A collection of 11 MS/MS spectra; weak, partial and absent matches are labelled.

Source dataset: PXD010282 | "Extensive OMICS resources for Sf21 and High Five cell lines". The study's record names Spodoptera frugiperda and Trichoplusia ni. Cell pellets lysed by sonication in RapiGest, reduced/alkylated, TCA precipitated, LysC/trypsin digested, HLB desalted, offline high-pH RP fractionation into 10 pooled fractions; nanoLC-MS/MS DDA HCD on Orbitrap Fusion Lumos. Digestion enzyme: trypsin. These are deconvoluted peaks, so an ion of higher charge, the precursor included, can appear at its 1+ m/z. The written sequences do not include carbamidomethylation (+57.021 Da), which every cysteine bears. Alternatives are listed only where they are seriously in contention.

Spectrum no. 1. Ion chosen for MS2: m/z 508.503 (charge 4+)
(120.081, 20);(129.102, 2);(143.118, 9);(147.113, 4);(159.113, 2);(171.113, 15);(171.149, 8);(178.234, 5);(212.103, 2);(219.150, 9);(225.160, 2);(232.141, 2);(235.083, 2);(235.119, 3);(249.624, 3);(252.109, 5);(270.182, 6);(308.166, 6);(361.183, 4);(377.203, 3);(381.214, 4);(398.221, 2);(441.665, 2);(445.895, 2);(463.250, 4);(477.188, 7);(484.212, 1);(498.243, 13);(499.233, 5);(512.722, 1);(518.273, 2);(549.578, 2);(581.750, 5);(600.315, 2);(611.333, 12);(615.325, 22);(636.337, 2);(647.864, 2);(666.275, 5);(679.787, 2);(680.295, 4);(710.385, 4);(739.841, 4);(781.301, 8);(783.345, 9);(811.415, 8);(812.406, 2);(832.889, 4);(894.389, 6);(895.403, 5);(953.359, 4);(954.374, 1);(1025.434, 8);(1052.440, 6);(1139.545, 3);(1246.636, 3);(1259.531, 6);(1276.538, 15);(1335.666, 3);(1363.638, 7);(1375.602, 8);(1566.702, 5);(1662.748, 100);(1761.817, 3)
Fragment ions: 143.118 = a2+, 171.113 = b2+, 232.141 = y2+, 249.624 = y4++, 270.182 = b3+, 361.183 = y3+, 498.243 = y4+, 739.841 = y13++, 783.345 = y14++, 1139.545 = y10+, 1363.638 = y12+, 1662.748 = y15+, 1761.817 = y16+
Proposed peptide: VAVVPSDSHEDNAVLHEGR
Match confidence: confident
Modifications: none
Theoretical neutral mass: 2029.9817 Da
Precursor neutral mass: 2029.983 Da

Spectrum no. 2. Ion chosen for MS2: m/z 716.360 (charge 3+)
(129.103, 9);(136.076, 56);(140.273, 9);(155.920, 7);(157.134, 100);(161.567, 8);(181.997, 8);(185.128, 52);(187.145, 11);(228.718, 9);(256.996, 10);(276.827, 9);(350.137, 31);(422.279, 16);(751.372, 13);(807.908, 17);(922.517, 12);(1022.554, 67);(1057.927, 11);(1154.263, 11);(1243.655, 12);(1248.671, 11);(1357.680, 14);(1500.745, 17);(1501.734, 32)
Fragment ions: 129.103 = y1-H2O+, 136.076 = immonium Y, 157.134 = a2+, 185.128 = b2+, 350.137 = int(ADY), 422.279 = y3+, 1022.554 = y9+, 1500.745 = y14+
Proposed peptide: AIADYLGSNGYTDALEAFKK
Match confidence: possible
Precursor neutral mass: 2146.058 Da

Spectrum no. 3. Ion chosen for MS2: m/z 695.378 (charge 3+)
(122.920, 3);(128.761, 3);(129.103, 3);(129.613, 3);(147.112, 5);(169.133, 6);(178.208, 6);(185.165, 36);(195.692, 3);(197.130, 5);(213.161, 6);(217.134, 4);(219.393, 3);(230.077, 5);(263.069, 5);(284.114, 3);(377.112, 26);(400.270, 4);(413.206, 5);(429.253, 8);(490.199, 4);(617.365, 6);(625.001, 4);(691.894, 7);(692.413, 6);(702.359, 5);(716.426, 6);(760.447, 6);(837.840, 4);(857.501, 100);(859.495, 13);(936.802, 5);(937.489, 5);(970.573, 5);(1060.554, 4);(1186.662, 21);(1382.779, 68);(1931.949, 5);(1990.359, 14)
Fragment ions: 129.103 = y1-H2O+, 147.112 = y1+, 169.133 = int(PV-CO), 185.165 = a2+, 197.130 = int(PV), 213.161 = b2+, 230.077 = int(ND), 263.069 = int(DM(ox)), 377.112 = int(NDM(ox)), 400.270 = y3+, 413.206 = int(PVSE), 429.253 = y7++, 490.199 = int(INDM(ox)), 691.894 = y12++, 702.359 = b6+, 760.447 = y6+, 857.501 = y7+, 970.573 = y8+, 1186.662 = y10+, 1382.779 = y12+
Proposed peptide: VINDM(ox)IPVSELPFNVRPK
Match confidence: probable
Modifications: oxidation on M5
Theoretical neutral mass: 2083.1136 Da
Precursor neutral mass: 2083.112 Da

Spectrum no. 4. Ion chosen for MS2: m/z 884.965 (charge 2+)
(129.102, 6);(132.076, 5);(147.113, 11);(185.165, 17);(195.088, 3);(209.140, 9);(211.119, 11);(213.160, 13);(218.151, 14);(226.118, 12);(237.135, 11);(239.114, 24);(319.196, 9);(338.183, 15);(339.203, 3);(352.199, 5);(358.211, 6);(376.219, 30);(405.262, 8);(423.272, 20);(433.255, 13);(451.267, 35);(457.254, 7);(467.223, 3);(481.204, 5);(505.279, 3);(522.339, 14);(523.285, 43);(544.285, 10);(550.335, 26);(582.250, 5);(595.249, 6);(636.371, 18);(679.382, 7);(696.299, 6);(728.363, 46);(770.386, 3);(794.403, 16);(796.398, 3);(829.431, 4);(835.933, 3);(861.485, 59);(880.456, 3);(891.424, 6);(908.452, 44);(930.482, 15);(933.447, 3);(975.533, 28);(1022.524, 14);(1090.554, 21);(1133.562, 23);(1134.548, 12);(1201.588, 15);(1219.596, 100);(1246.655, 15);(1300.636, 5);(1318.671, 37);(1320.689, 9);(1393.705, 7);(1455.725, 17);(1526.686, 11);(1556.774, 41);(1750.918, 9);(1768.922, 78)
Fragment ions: 129.102 = y1-H2O+, 147.113 = y1+, 185.165 = a2+, 209.140 = int(HV-CO), 211.119 = int(TH-CO), 213.160 = b2+, 218.151 = y2+, 226.118 = int(PQ), 237.135 = int(HV), 239.114 = int(TH), 319.196 = y3+, 338.183 = int(THV), 339.203 = int(PQL), 352.199 = int(LTH), 358.211 = y4-H2O+, 376.219 = y4+, 423.272 = a4+, 433.255 = b4-H2O+, 451.267 = b4+, 467.223 = int(THVE), 481.204 = int(HVED), 505.279 = y5-H2O+, 522.339 = a5+, 523.285 = y5+, 550.335 = b5+, 636.371 = y6+, 679.382 = b6+, 728.363 = y13++, 770.386 = y14-NH3++, 794.403 = b7+, 861.485 = y8+, 880.456 = a8+, 891.424 = b8-NH3+, 908.452 = b8+, 975.533 = y9+, 1090.554 = y10+, 1133.562 = b10+, 1201.588 = y11-H2O+, 1219.596 = y11+, 1246.655 = b11+, 1300.636 = y12-H2O+, 1318.671 = y12+, 1393.705 = b12+, 1455.725 = y13+, 1556.774 = y14+, 1768.922 = precursor+
Proposed peptide: VLTHVEDNPQLFGTAK
Match confidence: confident
Modifications: none
Theoretical neutral mass: 1767.9155 Da
Precursor neutral mass: 1767.915 Da

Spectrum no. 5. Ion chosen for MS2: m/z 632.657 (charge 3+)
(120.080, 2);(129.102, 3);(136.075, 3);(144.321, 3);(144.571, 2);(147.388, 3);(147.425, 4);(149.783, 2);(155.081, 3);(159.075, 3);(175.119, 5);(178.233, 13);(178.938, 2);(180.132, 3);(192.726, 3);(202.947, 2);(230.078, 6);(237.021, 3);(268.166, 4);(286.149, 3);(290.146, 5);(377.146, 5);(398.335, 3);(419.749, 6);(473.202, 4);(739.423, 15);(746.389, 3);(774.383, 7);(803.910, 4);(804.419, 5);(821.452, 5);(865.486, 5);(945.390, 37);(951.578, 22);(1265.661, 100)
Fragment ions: 175.119 = y1+, 290.146 = y2+, 419.749 = b7++, 473.202 = y8++, 739.423 = b6+, 746.389 = b13++, 803.910 = b14++, 804.419 = b14++ iso1, 821.452 = b7-NH3+, 945.390 = y8+, 951.578 = b8+
Proposed peptide: RRPSLEVIPVDNDDDR
Match confidence: probable
Modifications: none
Theoretical neutral mass: 1894.9497 Da
Precursor neutral mass: 1894.949 Da

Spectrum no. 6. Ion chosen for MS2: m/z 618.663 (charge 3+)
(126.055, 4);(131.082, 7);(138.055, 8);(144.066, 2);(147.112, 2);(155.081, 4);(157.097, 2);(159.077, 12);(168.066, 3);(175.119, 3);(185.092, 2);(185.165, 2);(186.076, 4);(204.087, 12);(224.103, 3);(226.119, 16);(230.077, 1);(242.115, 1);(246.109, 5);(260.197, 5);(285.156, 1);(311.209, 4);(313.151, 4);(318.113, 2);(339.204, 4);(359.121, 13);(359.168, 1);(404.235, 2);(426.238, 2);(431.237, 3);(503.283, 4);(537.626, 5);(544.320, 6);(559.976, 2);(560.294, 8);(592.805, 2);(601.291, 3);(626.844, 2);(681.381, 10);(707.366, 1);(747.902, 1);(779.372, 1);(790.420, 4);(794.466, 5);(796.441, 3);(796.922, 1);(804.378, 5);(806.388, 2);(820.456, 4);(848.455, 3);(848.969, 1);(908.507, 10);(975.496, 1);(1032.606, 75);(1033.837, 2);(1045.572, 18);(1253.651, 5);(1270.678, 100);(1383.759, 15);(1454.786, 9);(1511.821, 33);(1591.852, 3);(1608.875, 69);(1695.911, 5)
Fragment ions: 131.082 = a2+, 155.081 = int(PG), 157.097 = int(SP-CO), 159.077 = b2+, 175.119 = y1+, 185.092 = int(SP), 224.103 = int(SPG-H2O), 226.119 = int(PQ), 242.115 = int(SPG), 246.109 = b3+, 313.151 = int(ASPG), 339.204 = int(LPQ), 431.237 = y3+, 544.320 = y4+, 681.381 = y5+, 747.902 = y13-NH3++, 794.466 = y6+, 848.455 = y15++, 908.507 = y7+, 1045.572 = y8+, 1253.651 = y10-NH3+, 1270.678 = y10+, 1383.759 = y11+, 1454.786 = y12+, 1511.821 = y13+, 1591.852 = y14-NH3+, 1608.875 = y14+, 1695.911 = y15+
Proposed peptide: SASPGALPQHNLHLQQR
Match confidence: confident
Modifications: none
Theoretical neutral mass: 1852.9656 Da
Precursor neutral mass: 1852.967 Da

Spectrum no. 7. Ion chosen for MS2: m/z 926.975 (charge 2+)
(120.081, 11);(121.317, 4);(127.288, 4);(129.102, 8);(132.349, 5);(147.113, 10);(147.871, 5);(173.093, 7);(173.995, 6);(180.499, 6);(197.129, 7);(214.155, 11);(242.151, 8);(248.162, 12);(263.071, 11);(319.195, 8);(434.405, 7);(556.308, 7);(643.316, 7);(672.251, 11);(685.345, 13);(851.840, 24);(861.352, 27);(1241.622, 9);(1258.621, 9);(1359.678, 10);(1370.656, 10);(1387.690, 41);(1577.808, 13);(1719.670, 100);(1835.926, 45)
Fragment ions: 120.081 = immonium F, 129.102 = y1-H2O+, 147.113 = y1+, 214.155 = a2+, 242.151 = b2+, 248.162 = y2+, 319.195 = y3+, 556.308 = b9-H2O++, 685.345 = b11-H2O++, 1241.622 = b10-NH3+, 1258.621 = b10+, 1370.656 = b11-NH3+, 1387.690 = b11+
Proposed peptide: QLEVFRENLEEFATK
Match confidence: probable
Modifications: none
Theoretical neutral mass: 1851.9367 Da
Precursor neutral mass: 1851.935 Da

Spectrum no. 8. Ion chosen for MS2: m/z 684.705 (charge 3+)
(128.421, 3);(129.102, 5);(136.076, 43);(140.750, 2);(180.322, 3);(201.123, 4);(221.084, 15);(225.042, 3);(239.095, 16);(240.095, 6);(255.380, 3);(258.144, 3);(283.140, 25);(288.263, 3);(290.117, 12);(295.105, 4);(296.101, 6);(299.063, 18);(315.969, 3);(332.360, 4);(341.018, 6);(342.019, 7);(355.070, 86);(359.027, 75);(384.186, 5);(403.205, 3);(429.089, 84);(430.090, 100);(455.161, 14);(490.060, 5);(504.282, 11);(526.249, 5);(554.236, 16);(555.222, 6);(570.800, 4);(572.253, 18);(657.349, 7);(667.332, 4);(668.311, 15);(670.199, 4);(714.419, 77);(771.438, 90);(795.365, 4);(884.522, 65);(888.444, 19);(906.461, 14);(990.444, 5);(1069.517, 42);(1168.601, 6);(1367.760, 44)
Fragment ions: 129.102 = y1-H2O+, 136.076 = immonium Y, 201.123 = y2-NH3+, 504.282 = y5+, 526.249 = b5-NH3+, 714.419 = y7+, 771.438 = y8+, 884.522 = y9+, 888.444 = b8-H2O+, 906.461 = b8+, 1069.517 = b9+, 1168.601 = b10+
Proposed peptide: TSKPELYSYVLGPINATAK
Match confidence: probable
Modifications: none
Theoretical neutral mass: 2051.0939 Da
Precursor neutral mass: 2051.093 Da

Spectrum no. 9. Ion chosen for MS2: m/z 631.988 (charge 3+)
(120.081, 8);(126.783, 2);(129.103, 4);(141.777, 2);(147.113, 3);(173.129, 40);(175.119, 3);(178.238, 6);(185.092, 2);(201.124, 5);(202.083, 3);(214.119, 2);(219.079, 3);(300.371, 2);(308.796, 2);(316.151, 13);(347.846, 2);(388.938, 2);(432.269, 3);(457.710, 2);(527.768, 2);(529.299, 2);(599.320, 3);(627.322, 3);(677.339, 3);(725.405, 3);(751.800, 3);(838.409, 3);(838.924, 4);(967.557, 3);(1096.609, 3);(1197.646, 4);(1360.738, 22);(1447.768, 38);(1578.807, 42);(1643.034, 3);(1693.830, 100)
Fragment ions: 120.081 = immonium F, 173.129 = a2+, 175.119 = y1+, 201.124 = b2+, 202.083 = int(SN), 214.119 = int(NV), 219.079 = int(MS), 316.151 = b3+, 432.269 = y3+, 627.322 = y5-NH3+, 725.405 = y6-H2O+, 838.409 = y15-H2O++, 1360.738 = y12+, 1447.768 = y13+, 1578.807 = y14+, 1693.830 = y15+
Proposed peptide: SLDMSGFVLSNVPDTRR
Match confidence: probable
Modifications: none
Theoretical neutral mass: 1892.9414 Da
Precursor neutral mass: 1892.942 Da

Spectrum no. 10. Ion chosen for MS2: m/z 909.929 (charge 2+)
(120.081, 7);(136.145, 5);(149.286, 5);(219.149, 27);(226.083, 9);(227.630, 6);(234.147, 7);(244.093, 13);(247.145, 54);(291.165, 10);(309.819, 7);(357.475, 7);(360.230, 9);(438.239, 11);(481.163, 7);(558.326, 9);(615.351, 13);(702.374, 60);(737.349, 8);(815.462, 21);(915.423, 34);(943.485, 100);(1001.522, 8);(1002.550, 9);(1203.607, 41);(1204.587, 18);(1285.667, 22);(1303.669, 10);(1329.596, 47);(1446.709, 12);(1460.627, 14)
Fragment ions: 226.083 = b2-H2O+, 234.147 = y2+, 244.093 = b2+, 291.165 = y3+, 558.326 = y6+, 615.351 = y7+, 702.374 = y8+, 815.462 = y9+, 1001.522 = y10+, 1203.607 = y12+, 1285.667 = y13-NH3+, 1446.709 = y15+
Proposed peptide: ENEGSVSDWISGGPLGSK
Match confidence: confident
Modifications: none
Theoretical neutral mass: 1817.8432 Da
Precursor neutral mass: 1817.843 Da

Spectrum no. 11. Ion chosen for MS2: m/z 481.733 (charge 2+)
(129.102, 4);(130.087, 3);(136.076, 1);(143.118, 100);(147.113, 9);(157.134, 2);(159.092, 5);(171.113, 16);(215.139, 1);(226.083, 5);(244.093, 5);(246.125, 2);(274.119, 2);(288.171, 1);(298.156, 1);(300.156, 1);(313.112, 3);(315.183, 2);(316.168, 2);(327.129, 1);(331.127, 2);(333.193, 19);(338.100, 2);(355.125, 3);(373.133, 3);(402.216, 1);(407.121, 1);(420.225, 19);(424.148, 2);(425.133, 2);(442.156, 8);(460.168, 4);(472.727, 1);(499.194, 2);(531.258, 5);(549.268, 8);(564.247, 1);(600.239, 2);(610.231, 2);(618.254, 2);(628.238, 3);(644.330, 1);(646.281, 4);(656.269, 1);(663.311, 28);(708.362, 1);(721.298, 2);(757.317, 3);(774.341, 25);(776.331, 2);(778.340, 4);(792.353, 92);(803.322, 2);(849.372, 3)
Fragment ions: 129.102 = y1-H2O+, 130.087 = y1-NH3+, 143.118 = a2+, 147.113 = y1+, 159.092 = immonium W, 171.113 = b2+, 226.083 = int(EN-H2O), 244.093 = int(EN), 246.125 = int(SW-CO), 274.119 = int(SW), 300.156 = b3+, 313.112 = int(NES-H2O), 315.183 = y2-H2O+, 316.168 = y2-NH3+, 331.127 = int(NES), 333.193 = y2+, 355.125 = int(ENE-H2O), 373.133 = int(ENE), 402.216 = y3-H2O+, 420.225 = y3+, 460.168 = int(ENES), 472.727 = precursor-H2O++, 531.258 = y4-H2O+, 549.268 = y4+, 646.281 = y5-NH3+, 663.311 = y5+, 774.341 = y6-H2O+, 792.353 = y6+
Proposed peptide: GIENESWK
Match confidence: confident
Modifications: none
Theoretical neutral mass: 961.4505 Da
Precursor neutral mass: 961.451 Da